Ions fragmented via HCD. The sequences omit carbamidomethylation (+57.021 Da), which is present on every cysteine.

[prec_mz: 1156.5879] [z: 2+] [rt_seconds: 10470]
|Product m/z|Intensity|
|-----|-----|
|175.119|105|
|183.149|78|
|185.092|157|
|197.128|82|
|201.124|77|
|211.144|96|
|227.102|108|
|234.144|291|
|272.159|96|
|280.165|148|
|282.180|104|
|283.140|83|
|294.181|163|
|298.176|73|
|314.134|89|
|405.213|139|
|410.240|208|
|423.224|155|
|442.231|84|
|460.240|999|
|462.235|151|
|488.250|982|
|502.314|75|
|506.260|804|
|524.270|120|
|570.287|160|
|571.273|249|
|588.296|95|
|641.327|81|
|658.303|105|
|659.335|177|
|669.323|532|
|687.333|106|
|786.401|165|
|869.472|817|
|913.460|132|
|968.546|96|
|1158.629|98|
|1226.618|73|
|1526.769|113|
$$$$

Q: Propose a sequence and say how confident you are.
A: (-17.03)-QPLTTYVSGGVEEVPLAQPESK
Assignment confidence: 0.99

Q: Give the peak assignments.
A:
183.149,internal-PL-CO
197.128,internal-VP
211.144,internal-PL
227.102,internal-PE
234.144,y2
282.180,internal-PLA
294.181,a3
314.134,internal-PES
405.213,b4-H2O
410.240,internal-PLAQ
423.224,b4
442.231,y4-H2O
460.240,y4
506.260,b5-H2O
524.270,b5
570.287,y5-H2O
571.273,y5-NH3
588.296,y5
641.327,y6-H2O
659.335,y6
669.323,b6-H2O
687.333,b6
786.401,b7
869.472,y8
968.546,y9
1226.618,y11
1526.769,y15

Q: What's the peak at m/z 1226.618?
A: m/z 1226.618 corresponds to y11, i.e. the last 11 residues (EEVPLAQPESK), charge 1+.